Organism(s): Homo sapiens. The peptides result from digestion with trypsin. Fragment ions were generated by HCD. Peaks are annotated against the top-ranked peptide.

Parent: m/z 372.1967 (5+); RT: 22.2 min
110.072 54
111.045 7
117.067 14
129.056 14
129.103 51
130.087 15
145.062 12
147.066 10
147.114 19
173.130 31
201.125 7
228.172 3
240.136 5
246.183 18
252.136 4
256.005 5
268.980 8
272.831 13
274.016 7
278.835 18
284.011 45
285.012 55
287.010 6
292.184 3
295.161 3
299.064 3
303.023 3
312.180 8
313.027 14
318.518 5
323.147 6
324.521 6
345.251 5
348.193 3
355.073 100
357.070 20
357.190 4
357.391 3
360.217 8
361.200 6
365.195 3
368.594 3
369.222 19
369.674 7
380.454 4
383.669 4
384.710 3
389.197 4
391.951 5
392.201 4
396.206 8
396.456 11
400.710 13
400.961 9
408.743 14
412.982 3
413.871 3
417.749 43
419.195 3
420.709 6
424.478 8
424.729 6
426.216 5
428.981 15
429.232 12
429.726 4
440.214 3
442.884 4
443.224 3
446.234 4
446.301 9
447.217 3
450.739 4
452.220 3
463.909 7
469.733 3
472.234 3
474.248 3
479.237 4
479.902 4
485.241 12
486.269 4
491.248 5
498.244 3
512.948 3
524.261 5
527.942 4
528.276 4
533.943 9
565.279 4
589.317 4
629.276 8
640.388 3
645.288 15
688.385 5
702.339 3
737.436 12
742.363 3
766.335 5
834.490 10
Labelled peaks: y1 +K 147.114 | y2 +V 246.183 | y3 +V 345.251 | y3++ 173.130 | y4 +T 446.301 | y5++ +H 292.184 | y6 +G 640.388 | y7 +P 737.436 | y7++ 369.222 | y8 +P 834.490 | y8++ 417.749 | y8+++ 278.835 | y9+++ +H 324.521 | y13+++ 491.248 | y14+++ +K 533.943 | b2 +GS 145.062 | y1-H2O 129.103 | y1-NH3 130.087 | y2-H2O 228.172 | y6-NH3++ 312.180 | y7-H2O++ 360.217 | y8-H2O++ 408.743 | y11-H2O++ 589.317 | b3-H2O 240.136 | a2 117.067 | precursor-H2O^5 368.594 | PPG internal 252.136 | HPPG internal 389.197 | immonium H 110.072
Hits:
#1 GSIKEM[Oxidation]SHHPPGHTVVK 99%
Modified residues: oxidation on M6
Calculated mass: 1855.9363 Da
Precursor error: +5.8 ppm
Share of listed intensity explained: 40%
Source protein: Sarcoplasmic reticulum histidine-rich calcium-binding protein (HRC, P23327)
Position in protein: 456-472
Protein's organism: Homo sapiens
Residues whose order the peaks leave open: G1-S2, E5-H8